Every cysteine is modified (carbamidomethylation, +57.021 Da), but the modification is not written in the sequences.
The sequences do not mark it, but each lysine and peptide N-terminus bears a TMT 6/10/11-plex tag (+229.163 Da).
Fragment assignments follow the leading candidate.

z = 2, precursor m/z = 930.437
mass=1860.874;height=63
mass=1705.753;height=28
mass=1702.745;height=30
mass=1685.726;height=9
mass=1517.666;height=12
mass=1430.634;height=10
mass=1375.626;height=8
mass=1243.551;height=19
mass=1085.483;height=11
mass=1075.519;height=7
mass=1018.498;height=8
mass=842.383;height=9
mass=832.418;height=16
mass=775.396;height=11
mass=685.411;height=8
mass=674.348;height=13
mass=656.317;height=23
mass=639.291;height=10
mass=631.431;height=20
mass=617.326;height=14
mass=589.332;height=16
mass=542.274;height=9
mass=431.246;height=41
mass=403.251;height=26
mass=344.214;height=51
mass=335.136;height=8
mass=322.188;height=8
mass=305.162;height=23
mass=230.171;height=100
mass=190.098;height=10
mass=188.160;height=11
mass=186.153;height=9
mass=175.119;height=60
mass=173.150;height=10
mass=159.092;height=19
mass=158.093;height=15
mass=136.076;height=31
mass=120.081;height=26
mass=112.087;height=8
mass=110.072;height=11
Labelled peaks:
112.087,Imm-R-NH3
120.081,Imm-F
136.076,Imm-Y
158.093,y1-NH3
159.092,Imm-W
175.119,y1
230.171,whole tag
305.162,y2-NH3
322.188,y2
335.136,int(NGY)
344.214,b1
403.251,a2
431.246,b2
542.274,y4
589.332,a3
617.326,b3
639.291,y5-NH3
656.317,y5
674.348,b4
775.396,b5
832.418,b6
842.383,y7
1018.498,b7
1075.519,b8
1085.483,y9
1243.551,y11
1375.626,b11
Interpretation: NSWGTGWGENGYFR 0.99
Molecular formula: C82[13C]4H115N22[15N]O24; Calculated monoisotopic mass: 1858.8590 Da; Intensity explained: 72%; Cleavages seen: 13 of 13; Source protein: Dipeptidyl peptidase 1 (CTSC, P53634); Location: 427-440; Species: Homo sapiens

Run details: Sample organism: Homo sapiens. Conditions of this sample: strain: iPSC line with NKX2-1 GFP and SFTPC tdTomato reporters; material: iPSC-derived alveolar epithelial type 2 cells; genotype: doxycycline-inducible KRAS G12D in AAVS1; extract: whole proteome; tmt mix: doxycycline vs vehicle. Enzyme used for proteolysis: trypsin. Analysis was carried out on Q Exactive HF-X. The peak lists were processed by MaxQuant, which moves fragments of known charge to their 1+ m/z.